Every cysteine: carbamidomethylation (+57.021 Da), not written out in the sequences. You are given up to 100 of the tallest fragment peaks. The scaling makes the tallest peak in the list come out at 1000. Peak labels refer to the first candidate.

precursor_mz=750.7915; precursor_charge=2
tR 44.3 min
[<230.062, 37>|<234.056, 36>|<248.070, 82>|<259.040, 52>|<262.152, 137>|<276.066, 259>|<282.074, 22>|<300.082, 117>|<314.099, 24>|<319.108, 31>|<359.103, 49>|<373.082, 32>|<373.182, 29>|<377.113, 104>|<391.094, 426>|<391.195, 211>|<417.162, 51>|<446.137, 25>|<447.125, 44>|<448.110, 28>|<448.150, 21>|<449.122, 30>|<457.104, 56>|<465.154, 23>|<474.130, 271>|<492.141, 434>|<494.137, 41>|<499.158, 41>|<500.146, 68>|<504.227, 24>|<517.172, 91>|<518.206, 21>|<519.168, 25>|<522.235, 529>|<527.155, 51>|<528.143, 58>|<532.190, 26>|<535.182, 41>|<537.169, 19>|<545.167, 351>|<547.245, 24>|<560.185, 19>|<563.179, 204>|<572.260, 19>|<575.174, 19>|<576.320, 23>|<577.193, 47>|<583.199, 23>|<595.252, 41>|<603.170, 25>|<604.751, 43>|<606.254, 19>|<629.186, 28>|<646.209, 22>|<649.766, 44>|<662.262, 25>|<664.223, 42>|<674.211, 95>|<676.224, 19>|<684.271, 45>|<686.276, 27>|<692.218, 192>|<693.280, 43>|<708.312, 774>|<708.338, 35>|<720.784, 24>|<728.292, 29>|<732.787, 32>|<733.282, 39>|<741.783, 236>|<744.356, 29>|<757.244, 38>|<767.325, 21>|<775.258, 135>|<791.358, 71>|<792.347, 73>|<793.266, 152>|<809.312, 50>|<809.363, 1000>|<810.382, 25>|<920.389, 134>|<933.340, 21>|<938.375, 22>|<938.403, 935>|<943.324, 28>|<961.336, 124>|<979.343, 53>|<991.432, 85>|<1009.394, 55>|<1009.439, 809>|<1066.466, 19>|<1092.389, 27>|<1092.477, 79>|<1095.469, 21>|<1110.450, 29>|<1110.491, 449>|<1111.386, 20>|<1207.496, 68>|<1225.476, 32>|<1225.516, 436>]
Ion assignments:
248.07  a2+
262.15  y2+
276.07  b2+
359.10  internal CDT-H2O
373.08  b3-H2O+
373.18  y3-H2O+
377.11  internal CDT
391.09  b3+
391.20  y3+
417.16  internal DTAE
448.15  internal CDTA
474.13  b4-H2O+
492.14  b4+
504.23  y4-H2O+
522.24  y4+
535.18  a5+
545.17  b5-H2O+
563.18  b5+
604.75  y10-NH3++
664.22  a6+
674.21  b6-H2O+
684.27  y11-H2O++
692.22  b6+
693.28  y11++
708.31  y5+
741.78  precursor-H2O++
775.26  b7-H2O+
791.36  y6-H2O+
793.27  b7+
809.36  y6+
920.39  y7-H2O+
938.40  y7+
961.34  b8-H2O+
979.34  b8+
991.43  y8-H2O+
1009.44  y8+
1092.39  b9-H2O+
1092.48  y9-H2O+
1110.49  y9+
1207.50  y10-H2O+
1225.52  y10+
Proposed peptide: DCDTAETWMESR, probability 99%
Modified residues: only the fixed ones; Formula: C59H89N17O25S2; Theoretical neutral mass: 1499.5657 Da; Mass error: +1.8 ppm; Matched intensity: 82%; Bond coverage: 10 of 11; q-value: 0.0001; Measured neutral mass: 1499.568 Da; Order not fixed by the main ion series: S11-R12

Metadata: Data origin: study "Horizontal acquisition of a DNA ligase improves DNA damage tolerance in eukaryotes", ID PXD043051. Sample source (organism): Adineta vaga. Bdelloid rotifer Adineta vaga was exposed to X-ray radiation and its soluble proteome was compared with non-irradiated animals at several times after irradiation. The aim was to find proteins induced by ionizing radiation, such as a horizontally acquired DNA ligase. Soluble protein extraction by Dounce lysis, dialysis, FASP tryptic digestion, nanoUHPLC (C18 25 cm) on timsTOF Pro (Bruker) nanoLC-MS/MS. Sample conditions: material: whole animal soluble protein extract. Cleaved with trypsin. The experiment used timsTOF Pro as its mass spectrometer.